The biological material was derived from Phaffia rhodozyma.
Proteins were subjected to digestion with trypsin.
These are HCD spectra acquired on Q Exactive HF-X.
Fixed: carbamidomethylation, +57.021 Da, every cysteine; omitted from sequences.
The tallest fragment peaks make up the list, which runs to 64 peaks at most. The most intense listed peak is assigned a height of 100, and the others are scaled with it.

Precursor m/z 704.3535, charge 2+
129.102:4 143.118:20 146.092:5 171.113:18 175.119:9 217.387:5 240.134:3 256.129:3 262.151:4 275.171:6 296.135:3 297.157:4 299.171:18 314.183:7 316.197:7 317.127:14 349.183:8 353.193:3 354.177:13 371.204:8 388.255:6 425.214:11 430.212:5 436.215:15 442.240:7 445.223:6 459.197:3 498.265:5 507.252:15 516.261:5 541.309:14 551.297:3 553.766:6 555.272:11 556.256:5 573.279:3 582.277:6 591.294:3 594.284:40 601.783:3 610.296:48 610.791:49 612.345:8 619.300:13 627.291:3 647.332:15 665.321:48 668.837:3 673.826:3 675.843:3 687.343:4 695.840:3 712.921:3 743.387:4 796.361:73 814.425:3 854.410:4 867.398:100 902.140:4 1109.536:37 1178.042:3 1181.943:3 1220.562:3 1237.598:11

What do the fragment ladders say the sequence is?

The precursor appears at m/z 704.3535 with charge 2+; its neutral mass is 1406.692 Da.

Series: y; read from: C-terminus; start: water plus a proton (19.018):
y1 175.119: +156.101 = R
y2 262.151: +87.032 = S
y3 349.183: +87.032 = S
y4 436.215: +87.032 = S
y5 507.252: +71.037 = A
y6 594.284: +87.032 = S
y7 665.321: +71.037 = A
y8 796.361: +131.040 = M
y9 867.398: +71.037 = A
y 1109.536: +242.138 = a gap (could be E + L/I, or K + N, in either order)
y 1237.598: +128.062 = Q
End of the y ladder to MH+: 170.10 = a gap (could be A + V, or G + L/I, in either order)

Reading from the N-terminal end, the b series starts at a proton (1.007):
b2 171.113: +170.106 = a gap (could be A + V, or G + L/I, in either order)
b3 299.171: +128.058 = Q
b 541.309: +242.138 = a gap (could be E + L/I, or K + N, in either order)
b 612.345: +71.036 = A
b 743.387: +131.042 = M
b 814.425: +71.038 = A

Reading, N- to C-terminus: [170.106 Da]Q[242.138 Da]AMASASSSR (unresolved stretches are given as masses).

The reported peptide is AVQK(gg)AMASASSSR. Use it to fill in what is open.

- AV: calculated 170.106, observed 170.106
- K(gg): calculated 242.138, observed 242.138
Peptide mass: 1406.694 Da (calculated).

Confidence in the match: confident
Peak identities: y9+ (867.398), y8+ (796.361), y11-NH3++ (610.791), y7+ (665.321), y11-H2O++ (610.296), y6+ (594.284), y10+ (1109.536), a2+ (143.118), b3+ (299.171), b2+ (171.113), y5+ (507.252), y4+ (436.215), b4+ (541.309), y11++ (619.300), y10++ (555.272), y11+ (1237.598), y1+ (175.119), int. QK(gg) (371.204), b5+ (612.345), y3+ (349.183), int. K(gg)A (314.183), int. QK(gg)A (442.240), int. K(gg)AM (445.223), int. K(gg)AMA (516.261), b6+ (743.387), y2+ (262.151), b7+ (814.425), y12++ (668.837), int. QK(gg)AM (573.279), y11-NH3+ (1220.562), precursor-NH3++ (695.840)